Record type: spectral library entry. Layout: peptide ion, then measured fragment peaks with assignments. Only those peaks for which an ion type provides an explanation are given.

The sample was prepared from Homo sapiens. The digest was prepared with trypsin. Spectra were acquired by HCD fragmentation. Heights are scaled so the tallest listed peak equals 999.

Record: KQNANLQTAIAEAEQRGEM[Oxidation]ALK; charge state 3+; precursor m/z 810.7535
101.0715	117 = imm Q
101.1078	90 = a(1)
129.1025	999 = y(1)-H2O
130.0865	239 = y(1)-NH3
147.1131	398 = y(1)
186.0875	85 = internal NA
239.1504	217 = b(2)-H2O
240.1348	254 = b(2)-NH3
257.1612	146 = b(2)
260.1974	178 = y(2)
354.1775	97 = b(3)-NH3
440.7357	176 = b(8)-H2O²⁺
441.2315	81 = b(8)-NH3²⁺
449.7409	91 = b(8)²⁺
474.7501	79 = y(8)²⁺
476.2549	121 = b(9)-H2O²⁺
485.2599	83 = b(9)²⁺
539.2591	106 = b(5)-NH3
574.7897	85 = y(10)²⁺
669.3705	114 = b(6)
674.8315	129 = y(12)²⁺
785.4201	106 = y(15)-CH4SO²⁺
789.4200	909 = precursor-CH4SO³⁺
797.4257	95 = b(7)
805.0771	184 = precursor-NH3³⁺
805.4119	346 = precursor-NH3³⁺ iso1
817.4160	166 = y(15)²⁺
849.4471	124 = y(16)-CH4SO²⁺
881.4466	224 = y(16)²⁺
905.9868	95 = y(17)-CH4SO²⁺
937.9879	192 = y(17)²⁺
969.5137	281 = b(9)
976.9948	109 = b(18)²⁺
995.0075	195 = y(18)²⁺
998.5292	127 = y(19)-CH4SO²⁺
1030.5319	115 = y(19)²⁺
1055.5504	305 = y(20)-CH4SO²⁺
1082.5983	82 = b(10)
1084.5769	82 = y(10)-CH4SO
1086.0314	184 = b(20)²⁺
1087.5460	483 = y(20)²⁺
1119.5741	138 = y(21)-CH4SO²⁺
1142.5715	143 = b(21)²⁺
1143.0701	278 = y(21)-NH3²⁺
1148.5702	78 = y(10)
1151.5811	154 = y(21)²⁺
1277.6140	127 = y(11)
1284.6542	196 = y(12)-CH4SO
1348.6561	258 = y(12)
1461.7386	91 = y(13)
1633.8257	84 = y(15)
Match confidence: 0.99

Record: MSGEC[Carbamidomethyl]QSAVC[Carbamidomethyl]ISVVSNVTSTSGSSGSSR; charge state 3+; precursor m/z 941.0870
133.0433	63 = imm C(cam)
175.1195	48 = y(1)
187.1083	45 = internal SV
201.1241	52 = internal IS
202.0826	54 = internal SN
301.1524	43 = internal VSN
400.2211	39 = internal VVSN
406.2055	67 = y(4)
460.2237	23 = internal VC[Carbamidomethyl]IS
493.2379	67 = y(5)
565.1769	24 = b(5)
580.2675	87 = y(6)
637.2906	212 = y(7)
693.2361	68 = b(6)
724.3228	259 = y(8)
780.2681	24 = b(7)
825.3707	215 = y(9)
833.2973	26 = b(8)-H2O
851.3029	144 = b(8)
912.4030	371 = y(10)
932.3634	58 = b(9)-H2O
950.3724	243 = b(9)
995.4435	65 = y(11)-H2O
1013.4500	999 = y(11)
1110.4021	104 = b(10)
1112.5225	155 = y(12)
1223.4877	49 = b(11)
1226.5653	128 = y(13)
1292.5068	125 = b(12)-H2O
1296.5767	86 = y(14)-NH3
1313.5962	297 = y(14)
1412.6648	156 = y(15)
Match confidence: 0.99

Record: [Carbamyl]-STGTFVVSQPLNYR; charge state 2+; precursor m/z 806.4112
120.0817	239 = imm F
159.0760	47 = internal TG
175.1195	152 = y(1)
214.0842	52 = b(2)-H2O
271.1043	192 = b(3)-H2O
289.1165	67 = b(3)
338.1798	81 = y(2)
372.1509	581 = b(4)-H2O
390.1649	212 = b(4)
435.1951	55 = y(3)-NH3
452.2219	74 = y(3)
519.2201	500 = b(5)-H2O
537.2322	178 = b(5)
618.2849	136 = b(6)-H2O
636.2979	69 = b(6)
645.3359	53 = y(5)-NH3
662.3629	793 = y(5)
773.4017	48 = y(6)-NH3
790.4228	225 = y(6)
877.4508	971 = y(7)
976.5222	999 = y(8)
1075.5841	648 = y(9)
1222.6436	269 = y(10)
Match confidence: 0.99

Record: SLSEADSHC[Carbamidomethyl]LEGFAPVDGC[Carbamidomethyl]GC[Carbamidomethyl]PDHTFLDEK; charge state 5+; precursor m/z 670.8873
102.0551	74 = imm E
120.0808	999 = imm F
129.1021	175 = y(1)-H2O
130.0861	106 = y(1)-NH3
133.0428	77 = imm C(cam)
147.1125	198 = y(1)
169.1333	301 = internal PV-CO
173.1282	921 = a(2)
177.1021	67 = internal GF-CO
189.0870	83 = internal SE-CO
197.1279	129 = internal PV
201.1230	363 = b(2)
205.0966	75 = internal GF
217.0805	98 = internal SE
218.0584	81 = internal GC[Carbamidomethyl]
258.1441	274 = y(2)-H2O
276.1550	308 = y(2)
312.1542	269 = internal PVD
333.0847	54 = internal DGC[Carbamidomethyl]
391.1802	88 = y(3)
551.2582	56 = y(9)²⁺
616.2613	410 = y(16)³⁺
634.7602	80 = b(12)-H2O²⁺
643.7684	200 = b(12)²⁺
651.3361	77 = y(5)
659.7856	87 = y(11)²⁺
660.2908	93 = y(11)²⁺ iso1
708.2970	70 = b(13)-H2O²⁺
739.8036	97 = y(12)²⁺
752.3820	73 = y(6)
752.8194	61 = b(14)²⁺
768.3157	233 = y(13)²⁺
825.8276	487 = y(14)²⁺
875.3574	135 = y(15)²⁺
889.4423	80 = y(7)
914.8867	81 = y(16)-H2O²⁺
923.8878	329 = y(16)²⁺
1083.5005	61 = y(9)-H2O
1101.5201	224 = y(9)
1286.5306	143 = b(12)
Match confidence: 0.99

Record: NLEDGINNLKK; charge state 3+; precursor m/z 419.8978
129.1023	365 = y(1)-H2O
130.0862	205 = y(1)-NH3
147.1125	288 = y(1)
200.1390	999 = a(2)
211.1067	58 = b(2)-NH3
228.1335	172 = b(2)
275.2083	188 = y(2)
308.6916	134 = y(5)²⁺
342.1761	105 = internal INN
357.1789	41 = b(3)
365.2316	41 = y(6)²⁺
388.2889	110 = y(3)
393.7439	446 = y(7)²⁺
451.2578	362 = y(8)²⁺
470.2689	131 = internal NNLK
485.3090	40 = y(4)-NH3
502.3321	143 = y(4)
506.7740	639 = y(9)-H2O²⁺
515.7794	219 = y(9)²⁺
572.3187	123 = y(10)²⁺
599.3481	225 = y(5)-NH3
616.3770	576 = y(5)
738.3414	44 = b(7)-H2O
786.4799	146 = y(7)
901.5109	128 = y(8)
Match confidence: 0.99

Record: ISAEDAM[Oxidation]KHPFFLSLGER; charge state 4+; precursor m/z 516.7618
102.0557	126 = imm E
120.0812	373 = imm F
131.0812	236 = internal SA-CO
159.0771	278 = internal SA
173.1284	511 = a(2)
175.1193	397 = y(1)
183.1134	55 = b(2)-H2O
201.1235	274 = b(2)
217.1340	174 = internal PF-CO
245.1288	119 = internal PF
361.1827	999 = y(3)
474.2669	508 = y(4)
524.2891	115 = y(9)-H2O²⁺
533.2915	250 = y(9)²⁺
543.2943	53 = y(5)-H2O
561.2996	998 = y(5)
621.9705	198 = y(16)³⁺
622.2975	264 = b(11)²⁺
650.9857	490 = y(17)³⁺
657.3534	132 = y(6)-NH3
674.3862	217 = y(6)
695.8285	265 = b(12)²⁺
774.9023	65 = y(13)²⁺
786.8801	215 = b(14)-H2O²⁺
803.4370	54 = y(7)-H2O
821.4545	378 = y(7)
832.4218	168 = y(14)²⁺
864.9375	70 = y(15)-CH4SO²⁺
896.9382	123 = y(15)²⁺
968.5182	54 = y(8)
1065.5707	236 = y(9)
Match confidence: 0.99